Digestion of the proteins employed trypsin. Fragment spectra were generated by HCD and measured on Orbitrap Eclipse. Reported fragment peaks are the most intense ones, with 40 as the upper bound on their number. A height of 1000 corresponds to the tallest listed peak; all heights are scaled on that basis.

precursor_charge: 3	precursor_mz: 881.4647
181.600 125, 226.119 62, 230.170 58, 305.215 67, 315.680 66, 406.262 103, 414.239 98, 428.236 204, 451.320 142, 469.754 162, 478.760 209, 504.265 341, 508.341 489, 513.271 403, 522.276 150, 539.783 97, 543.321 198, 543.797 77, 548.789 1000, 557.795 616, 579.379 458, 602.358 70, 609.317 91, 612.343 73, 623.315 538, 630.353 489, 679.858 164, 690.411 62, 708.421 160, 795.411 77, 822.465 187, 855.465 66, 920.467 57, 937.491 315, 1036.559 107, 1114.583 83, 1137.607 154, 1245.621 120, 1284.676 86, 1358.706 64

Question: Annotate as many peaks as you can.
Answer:
451.320	y1
508.341	y2
579.379	y3
708.421	y4
822.465	y5
937.491	y6
1036.559	y7
1137.607	y8
1284.676	y9
406.262	b1
543.321	b2
630.353	b3
315.680	b3^2
855.465	b5
428.236	b5^2
478.760	b6^2
522.276	b7^2
1114.583	b8
557.795	b8^2
1245.621	b9
623.315	b9^2
1358.706	b10
679.858	b10^2
690.411	y4-H2O
920.467	y6-NH3
612.343	b3-H2O
469.754	b6-H2O^2
513.271	b7-H2O^2
548.789	b8-H2O^2
602.358	a3
226.119	internal PQ
305.215	whole tag

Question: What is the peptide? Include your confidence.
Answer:
#1 [TMTpro]-THSPQTSAMLFTVDNEAGK[TMTpro]: 99%

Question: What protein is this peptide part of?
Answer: Alanine--tRNA ligase, cytoplasmic (Aars1, Q8BGQ7), residues 880 to 898.